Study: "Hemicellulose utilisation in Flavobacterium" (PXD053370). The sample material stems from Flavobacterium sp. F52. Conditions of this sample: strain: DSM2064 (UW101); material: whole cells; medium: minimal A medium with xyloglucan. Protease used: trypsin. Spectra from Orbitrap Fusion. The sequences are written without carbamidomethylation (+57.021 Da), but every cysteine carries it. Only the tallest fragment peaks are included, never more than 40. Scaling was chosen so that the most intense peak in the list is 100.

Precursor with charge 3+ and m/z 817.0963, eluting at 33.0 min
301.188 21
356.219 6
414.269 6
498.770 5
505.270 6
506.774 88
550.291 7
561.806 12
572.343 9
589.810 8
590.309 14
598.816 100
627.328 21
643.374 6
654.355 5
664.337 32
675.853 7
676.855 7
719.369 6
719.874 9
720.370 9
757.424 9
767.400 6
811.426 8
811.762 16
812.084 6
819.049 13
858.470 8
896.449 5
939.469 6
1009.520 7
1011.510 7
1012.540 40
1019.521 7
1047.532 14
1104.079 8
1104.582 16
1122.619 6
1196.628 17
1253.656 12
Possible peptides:
1. ELIGSGIHTTIMPSPGTNAGTIPGK [secure]
PTMs: none | Chemical formula: C106H177N29O35S | Precursor error: -0.5 ppm
Peak identities:
301.188 21 y3
356.219 6 b3
414.269 6 y4
498.770 5 none
505.270 6 b10(2+)
506.774 88 y11(2+)
550.291 7 y12(2+)
561.806 12 b11(2+)
572.343 9 y6
589.810 8 y13-18(2+)
590.309 14 y13-17(2+)
598.816 100 y13(2+)
627.328 21 b12(2+)
643.374 6 y7
654.355 5 none
664.337 32 y14(2+)
675.853 7 b13(2+)
676.855 7 none
719.369 6 b14(2+)
719.874 9 b14(2+) iso1
720.370 9 b14(2+) iso2
757.424 9 y8
767.400 6 none
811.426 8 precursor-17(3+)
811.762 16 precursor-17(3+) iso1
812.084 6 none
819.049 13 none
858.470 8 y9
896.449 5 none
939.469 6 b19(2+)
1009.520 7 b10
1011.510 7 none
1012.540 40 y11
1019.521 7 none
1047.532 14 y22(2+)
1104.079 8 y23(2+)
1104.582 16 y23(2+) iso1
1122.619 6 b11
1196.628 17 y13
1253.656 12 b12